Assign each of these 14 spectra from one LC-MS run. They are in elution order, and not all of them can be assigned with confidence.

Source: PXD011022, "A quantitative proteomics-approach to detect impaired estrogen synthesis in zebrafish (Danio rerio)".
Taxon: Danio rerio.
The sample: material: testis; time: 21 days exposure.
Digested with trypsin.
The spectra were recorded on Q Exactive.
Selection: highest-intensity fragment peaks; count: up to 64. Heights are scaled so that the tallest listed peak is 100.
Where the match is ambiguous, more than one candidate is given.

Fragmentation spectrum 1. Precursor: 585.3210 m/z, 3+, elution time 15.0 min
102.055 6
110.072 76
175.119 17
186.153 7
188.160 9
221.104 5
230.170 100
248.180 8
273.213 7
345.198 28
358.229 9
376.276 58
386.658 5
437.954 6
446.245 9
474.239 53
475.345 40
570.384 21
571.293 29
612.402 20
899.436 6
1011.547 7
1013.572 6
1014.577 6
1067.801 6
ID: no confident match

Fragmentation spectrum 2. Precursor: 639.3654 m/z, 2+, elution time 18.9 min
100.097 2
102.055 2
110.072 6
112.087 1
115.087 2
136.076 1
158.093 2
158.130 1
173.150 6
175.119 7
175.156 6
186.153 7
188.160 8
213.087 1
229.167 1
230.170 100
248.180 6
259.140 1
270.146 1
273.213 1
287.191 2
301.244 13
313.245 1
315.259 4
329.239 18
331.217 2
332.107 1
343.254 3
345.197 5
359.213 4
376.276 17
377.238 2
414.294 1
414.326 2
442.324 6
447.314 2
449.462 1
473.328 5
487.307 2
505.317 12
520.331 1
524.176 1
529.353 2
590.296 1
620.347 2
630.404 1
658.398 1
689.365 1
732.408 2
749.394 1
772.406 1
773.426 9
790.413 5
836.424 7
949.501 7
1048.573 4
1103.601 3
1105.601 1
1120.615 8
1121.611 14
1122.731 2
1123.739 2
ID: [TMT6plex]-VISEDEK[TMT6plex]
Probability: 90%
Next best: n/a
Calculated mass: 1276.7280 Da
Species: Danio rerio
Fragment assignments:
y1 +K[TMT6plex]	376.276
y2 +E	505.317
y3 +D	620.347
y4 +E	749.394
y5 +S	836.424
y6 +I	949.501
b1 +[TMT6plex]-V	329.239
b2 +I	442.324
b3 +S	529.353
b4 +E	658.398
b5 +D	773.426
y2-18	487.307
a1	301.244
a2	414.326
a4	630.404
int. SED	332.107
immonium E	102.055
whole tag	230.170

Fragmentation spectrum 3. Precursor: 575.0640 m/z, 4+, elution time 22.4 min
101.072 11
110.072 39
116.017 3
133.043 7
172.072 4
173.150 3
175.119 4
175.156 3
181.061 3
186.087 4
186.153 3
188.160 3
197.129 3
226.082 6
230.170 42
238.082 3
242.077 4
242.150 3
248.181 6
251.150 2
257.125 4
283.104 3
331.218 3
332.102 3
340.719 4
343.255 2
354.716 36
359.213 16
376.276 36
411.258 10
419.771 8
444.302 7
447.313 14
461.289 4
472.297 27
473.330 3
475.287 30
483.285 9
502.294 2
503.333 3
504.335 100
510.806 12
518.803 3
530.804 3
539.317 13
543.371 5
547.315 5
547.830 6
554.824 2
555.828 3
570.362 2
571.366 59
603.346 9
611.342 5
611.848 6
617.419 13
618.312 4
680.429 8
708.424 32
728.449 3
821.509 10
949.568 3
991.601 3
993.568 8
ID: no reliable match

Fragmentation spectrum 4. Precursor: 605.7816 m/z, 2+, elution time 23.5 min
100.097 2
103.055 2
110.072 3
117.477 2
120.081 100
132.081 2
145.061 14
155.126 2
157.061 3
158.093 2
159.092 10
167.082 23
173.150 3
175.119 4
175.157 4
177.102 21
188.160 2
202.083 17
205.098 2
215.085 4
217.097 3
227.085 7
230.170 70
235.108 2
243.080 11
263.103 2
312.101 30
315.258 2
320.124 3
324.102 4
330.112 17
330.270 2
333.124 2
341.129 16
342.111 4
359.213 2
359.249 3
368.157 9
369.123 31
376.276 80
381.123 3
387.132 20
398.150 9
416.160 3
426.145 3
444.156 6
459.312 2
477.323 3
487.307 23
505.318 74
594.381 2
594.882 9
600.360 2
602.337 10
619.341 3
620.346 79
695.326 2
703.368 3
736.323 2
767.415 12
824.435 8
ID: unidentified

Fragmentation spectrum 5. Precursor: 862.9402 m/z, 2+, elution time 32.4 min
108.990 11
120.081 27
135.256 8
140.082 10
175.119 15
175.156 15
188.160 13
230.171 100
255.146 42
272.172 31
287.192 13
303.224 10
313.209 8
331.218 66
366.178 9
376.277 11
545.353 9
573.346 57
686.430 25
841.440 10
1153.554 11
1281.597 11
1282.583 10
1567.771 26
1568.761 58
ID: [TMT6plex]-TLELSC[Carbamidomethyl]SGTFQPR
Probability: 95%
Next best: n/a
Calculated mass: 1723.8766 Da
Species: Danio rerio
Fragment assignments:
y1 +R	175.119
y2 +P	272.172
y11	1281.597
b1 +[TMT6plex]-T	331.218
b3 +LE	573.346
b4 +L	686.430
y2-17	255.146
a1	303.224
a3	545.353
immonium F	120.081
whole tag	230.171

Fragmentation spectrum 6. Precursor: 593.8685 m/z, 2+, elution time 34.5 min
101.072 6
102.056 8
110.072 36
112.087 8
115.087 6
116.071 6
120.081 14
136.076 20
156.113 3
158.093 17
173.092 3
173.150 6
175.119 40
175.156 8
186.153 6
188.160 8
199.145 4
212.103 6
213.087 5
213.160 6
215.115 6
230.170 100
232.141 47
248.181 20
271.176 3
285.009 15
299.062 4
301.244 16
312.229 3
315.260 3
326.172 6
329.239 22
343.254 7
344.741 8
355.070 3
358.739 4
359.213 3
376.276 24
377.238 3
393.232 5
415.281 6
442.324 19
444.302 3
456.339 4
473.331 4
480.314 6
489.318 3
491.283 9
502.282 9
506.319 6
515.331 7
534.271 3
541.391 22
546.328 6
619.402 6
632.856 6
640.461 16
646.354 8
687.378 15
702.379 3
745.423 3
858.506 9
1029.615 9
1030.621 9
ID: [TMT6plex]-VLVVVTDGR
Probability: 80%
Next best: n/a
Fragment assignments:
y1 +R	175.119
y2 +G	232.141
y6	646.354
y7 +V	745.423
y8 +L	858.506
b1 +[TMT6plex]-V	329.239
b2 +L	442.324
b3 +V	541.391
b4 +V	640.461
y1-17	158.093
y2-17	215.115
a1	301.244
int. LVV	312.229
immonium R-17	112.087
whole tag	230.170

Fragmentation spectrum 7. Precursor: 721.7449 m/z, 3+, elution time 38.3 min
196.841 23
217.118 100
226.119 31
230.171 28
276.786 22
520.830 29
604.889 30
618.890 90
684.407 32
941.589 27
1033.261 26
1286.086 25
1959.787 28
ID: [TMT6plex]-K[TMT6plex]RIDQHNEGNHK[TMT6plex]
Probability: 60%
Next best: n/a
Fragment assignments:
y4	684.407
b6(2+)	618.890
whole tag	230.171

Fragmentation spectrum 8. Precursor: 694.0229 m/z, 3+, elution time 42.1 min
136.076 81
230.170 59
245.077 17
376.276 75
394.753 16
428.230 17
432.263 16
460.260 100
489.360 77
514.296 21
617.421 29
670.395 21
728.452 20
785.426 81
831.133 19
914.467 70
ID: no confident match

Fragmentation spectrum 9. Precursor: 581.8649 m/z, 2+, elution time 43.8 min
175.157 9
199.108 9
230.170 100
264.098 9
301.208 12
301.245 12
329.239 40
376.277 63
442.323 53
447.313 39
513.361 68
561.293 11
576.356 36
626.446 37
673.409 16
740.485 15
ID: no reliable match
Some peaks fit a peptide that may have been co-isolated: [TMT6plex]-VIAINVDDPEAK[TMT6plex] (3+), giving y1 376.277, b2 442.323, y2 447.313, b3 513.361, y3 576.356, b4 626.446, y4 673.409, b5 740.485

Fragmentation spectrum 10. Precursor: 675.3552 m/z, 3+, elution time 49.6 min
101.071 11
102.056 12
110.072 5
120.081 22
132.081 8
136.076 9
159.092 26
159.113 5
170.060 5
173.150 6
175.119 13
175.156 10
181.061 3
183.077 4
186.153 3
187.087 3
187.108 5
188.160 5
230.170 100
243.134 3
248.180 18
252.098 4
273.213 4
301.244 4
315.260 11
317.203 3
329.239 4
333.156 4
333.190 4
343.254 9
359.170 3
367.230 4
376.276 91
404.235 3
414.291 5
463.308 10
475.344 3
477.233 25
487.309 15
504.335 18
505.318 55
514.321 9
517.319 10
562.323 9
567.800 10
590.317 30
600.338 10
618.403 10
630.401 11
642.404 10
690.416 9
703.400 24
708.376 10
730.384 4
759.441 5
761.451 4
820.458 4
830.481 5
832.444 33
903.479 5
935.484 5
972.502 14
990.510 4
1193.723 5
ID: no reliable match

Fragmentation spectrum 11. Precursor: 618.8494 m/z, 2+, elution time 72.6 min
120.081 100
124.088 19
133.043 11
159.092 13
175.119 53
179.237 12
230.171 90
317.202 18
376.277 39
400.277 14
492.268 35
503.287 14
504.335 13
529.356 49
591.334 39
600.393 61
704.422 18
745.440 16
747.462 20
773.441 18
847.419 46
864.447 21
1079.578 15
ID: [TMT6plex]-FDVLC[Carbamidomethyl]VVR
Probability: 80%
Next best: n/a
Fragment assignments:
y1 +R	175.119
y6	745.440
b2 +[TMT6plex]-FD	492.268
b3 +V	591.334
b4 +L	704.422
b5 +C[Carbamidomethyl]	864.447
immonium F	120.081
immonium C(cam)	133.043
whole tag	230.171

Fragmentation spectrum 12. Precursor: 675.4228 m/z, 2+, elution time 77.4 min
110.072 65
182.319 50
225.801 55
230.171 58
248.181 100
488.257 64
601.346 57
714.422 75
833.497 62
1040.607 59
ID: not identified

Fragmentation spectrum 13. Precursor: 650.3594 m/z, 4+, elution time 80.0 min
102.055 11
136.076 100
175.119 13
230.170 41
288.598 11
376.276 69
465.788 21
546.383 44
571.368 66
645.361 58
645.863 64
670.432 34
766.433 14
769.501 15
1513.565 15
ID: no peptide assigned

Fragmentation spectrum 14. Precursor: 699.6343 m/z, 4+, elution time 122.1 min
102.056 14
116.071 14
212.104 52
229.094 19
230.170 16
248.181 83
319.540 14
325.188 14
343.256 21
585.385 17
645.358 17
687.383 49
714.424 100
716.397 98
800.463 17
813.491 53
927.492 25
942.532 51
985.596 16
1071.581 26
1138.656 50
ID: no reliable match